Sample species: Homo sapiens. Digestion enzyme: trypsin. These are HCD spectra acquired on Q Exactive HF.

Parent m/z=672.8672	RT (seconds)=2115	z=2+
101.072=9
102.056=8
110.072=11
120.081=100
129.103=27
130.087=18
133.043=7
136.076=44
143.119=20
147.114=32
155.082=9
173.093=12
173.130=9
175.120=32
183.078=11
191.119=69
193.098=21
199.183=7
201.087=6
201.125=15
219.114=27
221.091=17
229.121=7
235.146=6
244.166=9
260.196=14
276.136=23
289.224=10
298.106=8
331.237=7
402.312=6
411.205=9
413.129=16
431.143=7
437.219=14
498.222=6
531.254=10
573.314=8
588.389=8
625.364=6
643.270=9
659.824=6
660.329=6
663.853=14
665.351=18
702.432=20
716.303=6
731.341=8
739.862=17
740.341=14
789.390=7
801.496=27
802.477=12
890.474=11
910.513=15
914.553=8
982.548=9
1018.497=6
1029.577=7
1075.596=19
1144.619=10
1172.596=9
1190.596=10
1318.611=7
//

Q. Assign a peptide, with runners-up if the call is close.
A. EADDIVNWLK(me)K
Confidence: 0.90

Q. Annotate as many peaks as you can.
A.
m/z 147.11: y1
m/z 289.22: y2
m/z 402.31: y3
m/z 588.39: y4
m/z 702.43: y5
m/z 801.50: y6
m/z 1144.62: y9
m/z 201.09: b2
m/z 431.14: b4
m/z 129.10: y1-H2O
m/z 130.09: y1-NH3
m/z 183.08: b2-H2O
m/z 298.11: b3-H2O
m/z 413.13: b4-H2O
m/z 102.06: a1
m/z 173.09: a2
m/z 663.85: precursor-H2O++

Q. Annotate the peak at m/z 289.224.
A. At m/z 289.224 the ion is y2, which denotes the last 2 residues (KK), charge 1+.

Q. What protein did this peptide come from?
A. Protein disulfide-isomerase (P4HB, P07237), residues 121 to 131.